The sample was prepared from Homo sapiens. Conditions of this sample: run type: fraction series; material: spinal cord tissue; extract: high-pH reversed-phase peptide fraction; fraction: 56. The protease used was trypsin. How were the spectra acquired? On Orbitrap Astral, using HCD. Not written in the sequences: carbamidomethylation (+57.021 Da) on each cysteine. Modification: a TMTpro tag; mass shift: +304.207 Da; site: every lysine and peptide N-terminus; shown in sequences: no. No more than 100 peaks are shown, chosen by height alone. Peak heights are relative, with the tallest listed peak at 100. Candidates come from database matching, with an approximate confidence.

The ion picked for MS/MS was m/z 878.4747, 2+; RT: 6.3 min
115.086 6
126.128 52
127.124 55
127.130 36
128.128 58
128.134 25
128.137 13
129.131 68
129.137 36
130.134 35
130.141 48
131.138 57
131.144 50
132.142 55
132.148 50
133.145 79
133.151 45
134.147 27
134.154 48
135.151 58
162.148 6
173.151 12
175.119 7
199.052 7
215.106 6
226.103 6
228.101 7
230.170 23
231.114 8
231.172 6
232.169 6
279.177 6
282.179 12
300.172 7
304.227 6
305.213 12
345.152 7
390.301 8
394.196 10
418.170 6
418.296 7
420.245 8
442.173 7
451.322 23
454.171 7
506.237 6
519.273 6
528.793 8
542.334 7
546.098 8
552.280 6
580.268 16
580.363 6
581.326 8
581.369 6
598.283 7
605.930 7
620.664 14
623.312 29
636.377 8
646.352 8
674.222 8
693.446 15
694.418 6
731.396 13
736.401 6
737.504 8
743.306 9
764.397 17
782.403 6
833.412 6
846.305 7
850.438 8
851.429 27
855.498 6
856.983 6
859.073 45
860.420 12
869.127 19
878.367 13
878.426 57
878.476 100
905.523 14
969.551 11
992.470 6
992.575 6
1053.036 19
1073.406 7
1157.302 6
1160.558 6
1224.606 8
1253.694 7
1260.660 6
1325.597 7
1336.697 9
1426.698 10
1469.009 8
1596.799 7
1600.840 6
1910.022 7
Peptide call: DCALSPDELK [0.98]
Mods: only the fixed ones | Chemical formula: C63[13C]14H128N14[15N]4O25S | Matched intensity: 66% | Precursor neutral mass: 1754.935 Da | Residues whose order the peaks leave open: A3-L4, P6-D7, E8-L9
Assigned peaks: 126.128: reporter ion, 127.124: reporter ion, 127.130: reporter ion, 128.128: reporter ion, 128.134: reporter ion, 128.137: reporter ion, 129.131: reporter ion, 129.137: reporter ion, 130.134: reporter ion, 130.141: reporter ion, 131.138: reporter ion, 131.144: reporter ion, 132.142: reporter ion, 132.148: reporter ion, 133.145: reporter ion, 133.151: reporter ion, 134.147: reporter ion, 134.154: reporter ion, 135.151: reporter ion, 305.213: tag ion, 420.245: b1, 451.322: y1, 552.280: a2, 580.268: b2, 623.312: a3, 693.446: y3, 736.401: a4, 764.397: b4, 833.412: b5-18, 851.429: b5, 878.476: precursor(2+), 905.523: y5, 992.575: y6, 1336.697: y9